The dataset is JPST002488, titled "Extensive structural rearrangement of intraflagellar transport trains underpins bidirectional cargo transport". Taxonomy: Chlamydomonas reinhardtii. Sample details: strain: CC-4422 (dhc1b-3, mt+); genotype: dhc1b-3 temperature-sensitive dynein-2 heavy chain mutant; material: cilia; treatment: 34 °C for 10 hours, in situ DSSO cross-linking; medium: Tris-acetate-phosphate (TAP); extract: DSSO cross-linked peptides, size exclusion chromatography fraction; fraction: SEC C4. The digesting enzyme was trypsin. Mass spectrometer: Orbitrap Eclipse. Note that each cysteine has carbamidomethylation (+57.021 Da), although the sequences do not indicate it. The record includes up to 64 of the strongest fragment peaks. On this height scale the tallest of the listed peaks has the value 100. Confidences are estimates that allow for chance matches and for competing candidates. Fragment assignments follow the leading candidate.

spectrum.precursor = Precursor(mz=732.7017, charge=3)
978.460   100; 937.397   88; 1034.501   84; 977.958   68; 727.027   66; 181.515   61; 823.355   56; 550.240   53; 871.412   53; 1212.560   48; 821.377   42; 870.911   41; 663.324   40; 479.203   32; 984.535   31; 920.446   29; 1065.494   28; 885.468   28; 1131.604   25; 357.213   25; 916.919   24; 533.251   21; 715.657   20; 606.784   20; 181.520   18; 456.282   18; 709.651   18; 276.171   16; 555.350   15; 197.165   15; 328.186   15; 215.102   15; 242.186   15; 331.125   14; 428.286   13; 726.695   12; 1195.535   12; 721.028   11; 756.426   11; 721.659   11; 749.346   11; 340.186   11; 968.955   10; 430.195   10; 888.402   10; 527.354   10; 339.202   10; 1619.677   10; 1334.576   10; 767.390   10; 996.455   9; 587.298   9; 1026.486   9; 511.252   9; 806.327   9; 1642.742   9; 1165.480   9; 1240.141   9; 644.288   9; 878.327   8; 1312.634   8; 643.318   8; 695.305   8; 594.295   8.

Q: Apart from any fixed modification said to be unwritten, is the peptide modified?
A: The answer is no.

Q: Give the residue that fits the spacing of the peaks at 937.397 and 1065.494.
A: Subtraction gives 128.097, which matches the residue mass of lysine (K) (128.095).

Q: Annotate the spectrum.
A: 479.203: y4, 550.240: y5, 663.324: y6, 823.355: y7, 937.397: y8, 1065.494: y9, 533.251: y9²⁺, 1212.560: y10, 606.784: y10²⁺, 821.377: y14²⁺, 870.911: y15²⁺, 920.446: y16²⁺, 977.958: y17²⁺, 1034.501: y18²⁺, 242.186: b2, 357.213: b3, 456.282: b4, 555.350: b5, 756.426: b7, 885.468: b8, 984.535: b9, 1131.604: b10, 767.390: b13²⁺, 806.327: y7-NH3, 1195.535: y10-NH3, 968.955: y17-H2O²⁺, 339.202: b3-H2O, 340.186: b3-NH3, 428.286: a4, 527.354: a5, 726.695: prec-H2O³⁺, 727.027: prec-NH3³⁺, 215.102: internal-DV, 276.171: internal-FK, 328.186: internal-LDV, 331.125: internal-SNE, 430.195: internal-VSNE, 871.412: y15²⁺ iso1, 978.460: y17²⁺ iso1

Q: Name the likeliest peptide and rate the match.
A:
- KLDVVSNEVFKNCLASCGR: confident, 99%